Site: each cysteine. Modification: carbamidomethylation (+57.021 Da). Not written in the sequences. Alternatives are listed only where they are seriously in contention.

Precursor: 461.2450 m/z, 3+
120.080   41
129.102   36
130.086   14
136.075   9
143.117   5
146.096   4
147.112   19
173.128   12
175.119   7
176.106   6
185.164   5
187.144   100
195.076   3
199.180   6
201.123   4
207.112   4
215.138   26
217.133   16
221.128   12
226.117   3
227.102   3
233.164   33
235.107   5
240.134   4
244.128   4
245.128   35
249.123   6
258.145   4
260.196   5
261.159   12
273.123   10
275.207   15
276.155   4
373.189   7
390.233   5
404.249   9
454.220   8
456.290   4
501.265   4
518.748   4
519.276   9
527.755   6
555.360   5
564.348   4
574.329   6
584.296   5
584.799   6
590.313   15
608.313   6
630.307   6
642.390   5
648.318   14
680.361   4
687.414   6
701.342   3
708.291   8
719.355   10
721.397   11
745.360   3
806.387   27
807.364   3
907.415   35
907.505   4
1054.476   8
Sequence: TLLFTSEGEKEK, probability 99%
Formula: C61H100N14O22 | Calculated mass: 1380.7137 Da | Explained intensity: 55% | Bonds covered: 9 of 11 | Neutral mass: 1380.713 Da | Order taken from the database: T1-L2, G8-E9
Annotated peaks: imm. F at 120.080 | y1-H2O at 129.102 | y1-NH3 at 130.086 | y1 at 147.112 | a2 at 187.144 | b2 at 215.138 | internal FT-CO at 221.128 | internal LF-CO at 233.164 | internal FT at 249.123 | y2-H2O at 258.145 | internal LF at 261.159 | y2 at 276.155 | y3 at 404.249 | y8 2+ at 454.220 | y9-H2O 2+ at 518.748 | y9 2+ at 527.755 | y10 2+ at 584.296 | y10 2+ 13C at 584.799 | y5 at 590.313 | y6-H2O at 701.342 | y6 at 719.355 | y7 at 806.387

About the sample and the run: Biological source: Homo sapiens. Recorded for this sample: clinical group: histologically normal; time: adult; material: CD8+ T cells; extract: basic reversed-phase peptide fractionation; method: basic reversed-phase fractionation, LTQ Orbitrap Elite; fraction: 12. Protease used: trypsin. Fragmentation type: HCD.